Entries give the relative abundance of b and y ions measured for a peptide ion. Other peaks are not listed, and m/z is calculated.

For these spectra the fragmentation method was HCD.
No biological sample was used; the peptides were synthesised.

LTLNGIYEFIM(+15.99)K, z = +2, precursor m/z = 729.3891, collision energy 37
• 147.113  21 y1
• 215.139  93 b2
• 294.148  100 y2
• 407.232  46 y3
• 442.266  3 b4
• 499.287  7 b5
• 554.301  46 y4
• 683.343  25 y5
• 846.407  65 y6
• 959.491  4 y7
• 1016.512  19 y8
• 1130.555  15 y9
• 1243.639  4 y10
• 1344.687  2 y11

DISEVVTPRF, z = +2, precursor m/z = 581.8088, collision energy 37
• 166.086  5 y1
• 229.118  49 b2
• 310.182  1 y5(2+)
• 316.150  34 b3
• 322.187  2 y2
• 419.240  38 y3
• 445.193  9 b4
• 520.288  54 y4
• 544.261  2 b5
• 619.356  100 y5
• 718.425  74 y6
• 847.467  25 y7
• 934.499  88 y8

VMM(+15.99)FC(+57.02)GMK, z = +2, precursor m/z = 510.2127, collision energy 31
• 147.113  23 y1
• 231.116  23 b2
• 335.175  12 y3
• 378.152  7 b3
• 395.158  6 y6(2+)
• 460.678  38 y7(2+)
• 495.205  17 y4
• 642.274  52 y5
• 789.309  100 y6
• 920.350  50 y7

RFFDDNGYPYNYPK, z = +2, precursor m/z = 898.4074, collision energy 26
• 147.113  5 y1
• 244.166  97 y2
• 407.229  34 y3
• 566.272  30 b4
• 681.299  38 b5
• 695.297  7 b11(2+)
• 776.828  33 b12(2+)
• 781.388  41 y6
• 1015.427  100 b8
• 1115.516  22 y9
• 1230.543  10 y10
• 1275.543  17 b10
• 1389.586  27 b11
• 1552.649  44 b12